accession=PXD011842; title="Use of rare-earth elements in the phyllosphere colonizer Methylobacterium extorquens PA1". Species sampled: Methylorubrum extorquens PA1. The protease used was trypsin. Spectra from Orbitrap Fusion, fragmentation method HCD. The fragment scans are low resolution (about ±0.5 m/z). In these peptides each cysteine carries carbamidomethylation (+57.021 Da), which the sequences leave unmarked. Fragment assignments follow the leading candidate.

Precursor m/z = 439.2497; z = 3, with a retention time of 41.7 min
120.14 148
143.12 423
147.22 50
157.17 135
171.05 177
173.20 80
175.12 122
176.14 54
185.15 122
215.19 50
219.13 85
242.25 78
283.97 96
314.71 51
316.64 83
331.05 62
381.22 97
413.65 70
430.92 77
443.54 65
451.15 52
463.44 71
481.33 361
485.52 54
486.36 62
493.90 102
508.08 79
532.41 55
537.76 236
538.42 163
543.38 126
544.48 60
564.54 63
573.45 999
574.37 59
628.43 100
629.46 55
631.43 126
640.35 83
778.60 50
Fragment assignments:
| m/z | ion |
|---|---|
| 175.12 | y1 +R |
| 331.05 | y2 +R |
| 316.64 | y5^2 +EAT |
| 381.22 | y6^2 +E |
| 430.92 | y7^2 +V |
| 481.33 | y8^2 +T |
| 537.76 | y9^2 +L |
| 573.45 | y10^2 +A |
| 171.05 | b2 +GL |
| 242.25 | b3 +A |
| 157.17 | y1-H2O |
| 486.36 | y4-NH3 |
| 143.12 | a2 |
Interpretation: GLALTVEEATRR 0.99
Chemical formula: C55H98N18O19
Mass error: +1.3 ppm
Backbone bonds with an ion: 8 of 11
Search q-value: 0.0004
Order not fixed by the main ion series: G1-L2, E8-T10